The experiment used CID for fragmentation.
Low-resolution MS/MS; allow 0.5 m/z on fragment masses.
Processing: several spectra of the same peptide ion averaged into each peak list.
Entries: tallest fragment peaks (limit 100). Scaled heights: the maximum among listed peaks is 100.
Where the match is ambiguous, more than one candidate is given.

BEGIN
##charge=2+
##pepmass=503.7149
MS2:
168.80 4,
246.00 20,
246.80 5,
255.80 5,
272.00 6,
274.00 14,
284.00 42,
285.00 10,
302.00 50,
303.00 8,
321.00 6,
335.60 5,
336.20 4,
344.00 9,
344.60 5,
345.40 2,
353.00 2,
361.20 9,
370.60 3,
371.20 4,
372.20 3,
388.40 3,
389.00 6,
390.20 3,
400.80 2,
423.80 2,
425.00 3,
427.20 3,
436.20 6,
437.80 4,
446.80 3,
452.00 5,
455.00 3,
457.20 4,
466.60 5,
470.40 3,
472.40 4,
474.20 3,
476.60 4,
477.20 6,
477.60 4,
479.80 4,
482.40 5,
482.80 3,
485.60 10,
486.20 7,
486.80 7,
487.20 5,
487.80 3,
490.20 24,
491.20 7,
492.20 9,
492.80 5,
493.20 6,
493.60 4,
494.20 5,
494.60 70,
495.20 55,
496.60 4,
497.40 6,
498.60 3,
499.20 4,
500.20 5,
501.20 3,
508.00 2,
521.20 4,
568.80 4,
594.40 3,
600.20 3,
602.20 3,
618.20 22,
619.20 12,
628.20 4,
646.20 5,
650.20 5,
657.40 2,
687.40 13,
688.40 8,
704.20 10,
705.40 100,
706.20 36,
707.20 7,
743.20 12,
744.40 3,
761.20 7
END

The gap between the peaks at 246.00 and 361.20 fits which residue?
Difference 115.20, in line with aspartate (D) (residue mass 115.03).

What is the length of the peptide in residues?
It contains 8 residues.

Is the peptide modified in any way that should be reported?
None.

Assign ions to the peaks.
| m/z | ion |
|---|---|
| 246.00 | y2 +AR |
| 361.20 | y3 +D |
| 490.20 | y4 +E |
| 618.20 | y5 +Q |
| 705.40 | y6 +S |
| 302.00 | b2 +DW |
| 389.00 | b3 +S |
| 646.20 | b5 +QE |
| 761.20 | b6 +D |
| 600.20 | y5-H2O |
| 284.00 | b2-H2O |
| 499.20 | b4-H2O |
| 628.20 | b5-H2O |
| 743.20 | b6-H2O |
| 274.00 | a2 |
| 344.00 | y3-NH3 or y6-H2O 2+ |
| 494.60 | precursor-H2O 2+ |
| 491.20 | y4 M+1 |

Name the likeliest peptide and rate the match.
DWSQEDAR
Certainty: confident, 99%